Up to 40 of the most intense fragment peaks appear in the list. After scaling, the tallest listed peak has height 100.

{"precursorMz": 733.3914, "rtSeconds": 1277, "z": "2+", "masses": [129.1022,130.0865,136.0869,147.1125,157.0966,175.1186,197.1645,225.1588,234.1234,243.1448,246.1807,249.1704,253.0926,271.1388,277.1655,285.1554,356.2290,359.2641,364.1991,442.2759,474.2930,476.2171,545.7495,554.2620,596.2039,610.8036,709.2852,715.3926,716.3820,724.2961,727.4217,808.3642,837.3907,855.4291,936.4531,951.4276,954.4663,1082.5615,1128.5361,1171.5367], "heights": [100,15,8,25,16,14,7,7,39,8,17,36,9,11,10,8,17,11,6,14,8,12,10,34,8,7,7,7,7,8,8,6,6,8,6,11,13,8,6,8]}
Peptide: GVGGLKDNNHDLVK
P(correct): 0.99
Chemical formula: C62H104N20O21
Theoretical neutral mass: 1464.7685 Da
Intensity explained: 57%
Bond coverage: 9 of 13
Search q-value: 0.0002
Precursor neutral mass: 1464.768 Da
Annotated peaks:
147.11,y(1)
246.18,y(2)
359.26,y(3)
474.29,y(4)
954.47,y(8)
1082.56,y(9)
157.10,b(2)
271.14,b(4)
855.43,b(9)
554.26,b(11)^2
610.80,b(12)^2
130.09,y(1)-17
936.45,y(8)-18
545.75,b(11)-17^2
129.10,a(2)
243.14,a(4)
253.09,internal HD
356.23,internal GGLK

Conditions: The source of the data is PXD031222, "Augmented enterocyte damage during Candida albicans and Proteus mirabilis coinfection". Organisms in this study: Candida albicans and Proteus mirabilis HI4320. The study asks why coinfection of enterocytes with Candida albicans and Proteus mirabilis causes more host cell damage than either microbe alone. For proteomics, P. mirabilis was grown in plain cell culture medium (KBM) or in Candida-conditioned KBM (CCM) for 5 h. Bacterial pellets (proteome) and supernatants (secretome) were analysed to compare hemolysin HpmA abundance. Sample details: strain: HI4320; medium: KBM cell culture medium; treatment: none (unconditioned medium); time: 5 h. Proteins were subjected to digestion with trypsin. Mass spectrometer: Q Exactive HF.